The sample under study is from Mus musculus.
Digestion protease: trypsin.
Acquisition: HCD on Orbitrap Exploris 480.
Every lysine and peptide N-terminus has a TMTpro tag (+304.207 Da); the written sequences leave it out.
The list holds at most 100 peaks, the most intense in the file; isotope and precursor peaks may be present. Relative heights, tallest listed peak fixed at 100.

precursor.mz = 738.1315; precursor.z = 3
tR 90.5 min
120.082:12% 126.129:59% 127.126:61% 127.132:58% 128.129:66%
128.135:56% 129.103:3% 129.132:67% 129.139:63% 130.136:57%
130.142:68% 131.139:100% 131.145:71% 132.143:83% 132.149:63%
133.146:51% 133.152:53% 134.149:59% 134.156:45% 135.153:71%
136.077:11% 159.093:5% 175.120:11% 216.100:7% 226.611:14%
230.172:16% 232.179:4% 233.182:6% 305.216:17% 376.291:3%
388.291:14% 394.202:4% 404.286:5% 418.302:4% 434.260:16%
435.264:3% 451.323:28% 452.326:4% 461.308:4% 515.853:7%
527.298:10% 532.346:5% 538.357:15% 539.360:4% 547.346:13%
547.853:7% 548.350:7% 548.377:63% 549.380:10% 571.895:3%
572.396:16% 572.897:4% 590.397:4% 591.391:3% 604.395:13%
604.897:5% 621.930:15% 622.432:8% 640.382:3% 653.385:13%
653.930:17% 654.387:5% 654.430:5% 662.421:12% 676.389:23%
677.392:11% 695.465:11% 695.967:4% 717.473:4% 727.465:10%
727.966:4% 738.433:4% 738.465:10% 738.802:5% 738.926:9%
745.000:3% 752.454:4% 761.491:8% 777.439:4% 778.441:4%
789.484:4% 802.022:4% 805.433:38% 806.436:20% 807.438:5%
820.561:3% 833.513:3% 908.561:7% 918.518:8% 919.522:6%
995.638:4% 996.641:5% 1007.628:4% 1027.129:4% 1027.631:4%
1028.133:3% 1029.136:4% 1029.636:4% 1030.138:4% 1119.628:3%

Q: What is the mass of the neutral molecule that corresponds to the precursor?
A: Taking the proton mass 1.00728 off the m/z and then multiplying by 3 gives 2211.373 Da.

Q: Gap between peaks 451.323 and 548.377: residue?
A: A difference of 97.054 is observed; it matches proline (P), residue mass 97.053.

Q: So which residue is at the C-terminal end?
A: Lysine, written K.

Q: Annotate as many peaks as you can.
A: [(451.323, "y1 +K"), (548.377, "y2 +P"), (461.308, "b2 +GV"), (789.484, "b5 +QSL"), (1119.628, "b8 +WGS"), (761.491, "a5"), (159.093, "W immonium"), (305.216, "tag ion"), (126.129, "reporter"), (127.126, "reporter"), (127.132, "reporter"), (128.129, "reporter"), (128.135, "reporter"), (129.132, "reporter"), (129.139, "reporter"), (130.136, "reporter"), (130.142, "reporter"), (131.139, "reporter"), (131.145, "reporter"), (132.143, "reporter"), (132.149, "reporter"), (133.146, "reporter"), (133.152, "reporter"), (134.149, "reporter"), (134.156, "reporter"), (135.153, "reporter"), (452.326, "y1 iso1"), (549.380, "y2 iso1")]

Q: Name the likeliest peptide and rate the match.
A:
1. GVQSLWGSLKPK - 98%

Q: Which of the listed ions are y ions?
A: y1 and y2.

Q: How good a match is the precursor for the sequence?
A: That is an error of +7.5 ppm, since the calculated m/z is 738.1260.